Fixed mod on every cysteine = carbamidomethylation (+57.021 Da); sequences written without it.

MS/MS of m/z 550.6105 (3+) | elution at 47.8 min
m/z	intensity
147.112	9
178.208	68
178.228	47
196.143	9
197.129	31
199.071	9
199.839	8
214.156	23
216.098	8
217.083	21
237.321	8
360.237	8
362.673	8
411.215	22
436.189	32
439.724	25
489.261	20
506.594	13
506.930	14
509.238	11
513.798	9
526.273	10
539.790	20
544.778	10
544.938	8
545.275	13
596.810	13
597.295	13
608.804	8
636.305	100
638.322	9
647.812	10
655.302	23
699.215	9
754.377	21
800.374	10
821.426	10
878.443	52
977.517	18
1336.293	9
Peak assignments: y1 +K (147.112) | y3 +CE (436.189) | y5 +SL (636.305) | y6 +K(+114.04) (878.443) | y6^2 (439.724) | y7 +V (977.517) | y7^2 (489.261) | y9^2 +SQ (596.810) | y8-17^2 (544.778) | b6-18 (655.302) | b7-18 (754.377) | a2 (214.156) | parent-17^3 (544.938) | internal-SE-18 (199.071) | internal-SQ (216.098) | internal-SE (217.083) | parent-17^3 13C (545.275)
What it could be:
1. QLSESQVK(+114.04)SLCEK (0.99)
PTMs: a diglycine remnant of ubiquitin on K8; Formula: C67H116N20O26S; Precursor mass error: +0.4 ppm; Taxon: Homo sapiens; Order not fixed by the main ion series: Q1-E4, S5-Q6, S9-L10, C11-E12

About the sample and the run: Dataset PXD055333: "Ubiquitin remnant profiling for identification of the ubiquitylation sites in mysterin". Organism: Homo sapiens. Experimental condition: strain: HEK293T; material: cells; genotype: mysterin RING finger and ATPase mutant (H4014N/K2426A/K2775A) overexpression; extract: K-ε-GG ubiquitin remnant peptide enrichment. Proteins were subjected to digestion with trypsin. Measured on Orbitrap Fusion Lumos (HCD).